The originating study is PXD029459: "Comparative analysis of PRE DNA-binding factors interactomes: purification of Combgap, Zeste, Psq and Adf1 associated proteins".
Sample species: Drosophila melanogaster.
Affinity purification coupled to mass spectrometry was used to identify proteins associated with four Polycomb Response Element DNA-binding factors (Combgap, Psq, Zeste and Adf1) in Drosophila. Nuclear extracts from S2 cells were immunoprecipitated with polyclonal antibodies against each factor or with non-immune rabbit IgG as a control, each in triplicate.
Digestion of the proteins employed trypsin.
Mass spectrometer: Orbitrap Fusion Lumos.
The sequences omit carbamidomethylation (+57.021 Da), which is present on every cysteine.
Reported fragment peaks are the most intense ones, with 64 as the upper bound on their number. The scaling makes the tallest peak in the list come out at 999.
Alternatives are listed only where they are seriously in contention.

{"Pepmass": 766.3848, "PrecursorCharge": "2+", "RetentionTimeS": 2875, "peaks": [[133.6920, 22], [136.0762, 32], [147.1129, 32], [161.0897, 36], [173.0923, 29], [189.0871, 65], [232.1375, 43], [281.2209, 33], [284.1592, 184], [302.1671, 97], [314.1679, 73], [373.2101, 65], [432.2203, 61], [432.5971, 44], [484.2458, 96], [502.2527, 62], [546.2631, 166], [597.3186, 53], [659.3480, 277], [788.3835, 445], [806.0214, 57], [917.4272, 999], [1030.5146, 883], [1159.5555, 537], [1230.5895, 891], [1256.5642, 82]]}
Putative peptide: TSIAELEELNEAGR
Estimated confidence: 99%
Molecular formula: C63H106N18O26
Calculated mass: 1530.7526 Da
Mass error: +1.6 ppm
Intensity explained: 94%
Backbone bonds with an ion: 10 of 13
Protein: IP18173p (Sec20, Q9VNI9)
Position in protein: 34-47
Species: Drosophila melanogaster
Order not fixed by the main ion series: T1-S2, E11-A12, G13-R14
Peak labels: 161.0897 = a2, 189.0871 = b2, 232.1375 = y2, 284.1592 = b3-H2O, 302.1671 = b3, 314.1679 = internal IAE, 373.2101 = b4, 432.2203 = y4, 484.2458 = b5-H2O, 502.2527 = b5, 546.2631 = y5, 597.3186 = b6-H2O, 659.3480 = y6, 788.3835 = y7, 917.4272 = y8, 1030.5146 = y9, 1159.5555 = y10, 1230.5895 = y11